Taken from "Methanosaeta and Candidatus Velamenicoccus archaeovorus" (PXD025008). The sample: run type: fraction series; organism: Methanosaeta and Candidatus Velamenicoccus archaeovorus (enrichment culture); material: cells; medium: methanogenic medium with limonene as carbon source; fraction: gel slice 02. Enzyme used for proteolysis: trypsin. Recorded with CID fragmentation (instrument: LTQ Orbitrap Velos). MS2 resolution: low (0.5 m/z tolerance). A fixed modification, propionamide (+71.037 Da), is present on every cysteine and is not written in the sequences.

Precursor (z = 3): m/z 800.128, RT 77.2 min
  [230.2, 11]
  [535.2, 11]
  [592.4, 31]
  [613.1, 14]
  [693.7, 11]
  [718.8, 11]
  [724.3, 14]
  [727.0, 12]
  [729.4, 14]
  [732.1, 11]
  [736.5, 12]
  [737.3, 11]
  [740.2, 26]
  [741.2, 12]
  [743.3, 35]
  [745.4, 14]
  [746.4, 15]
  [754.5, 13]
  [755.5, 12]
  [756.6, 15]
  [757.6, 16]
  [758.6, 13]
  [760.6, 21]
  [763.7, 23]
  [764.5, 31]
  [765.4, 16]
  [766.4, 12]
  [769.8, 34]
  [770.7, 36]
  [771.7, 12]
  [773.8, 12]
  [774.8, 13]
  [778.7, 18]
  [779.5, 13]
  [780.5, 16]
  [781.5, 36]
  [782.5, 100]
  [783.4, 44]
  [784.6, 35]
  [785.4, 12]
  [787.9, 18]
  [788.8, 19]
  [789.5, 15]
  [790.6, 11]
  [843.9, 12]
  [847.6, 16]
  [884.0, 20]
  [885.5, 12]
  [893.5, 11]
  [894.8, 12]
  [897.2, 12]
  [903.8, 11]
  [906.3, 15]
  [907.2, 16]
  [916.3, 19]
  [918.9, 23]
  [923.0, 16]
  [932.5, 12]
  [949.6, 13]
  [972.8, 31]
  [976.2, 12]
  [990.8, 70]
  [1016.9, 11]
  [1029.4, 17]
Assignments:
535.2,y5
592.4,y6
764.5,b7-H2O
765.4,b7-H2O 13C
782.5,b7
783.4,b7 13C
847.6,b16++
916.3,y18++
932.5,b18++
972.8,y19++
976.2,b19++
1029.4,y20++
Sequence: DLLLLDVTPLSLGIETLGSVTTK (very likely, 90%)
Chemical formula: C108H188N24O36
Calculated mass: 2397.3618 Da
Observed mass: 2397.362 Da
Residues whose order the peaks leave open: D1-L3, D6-V7, T8-T16, V20-K23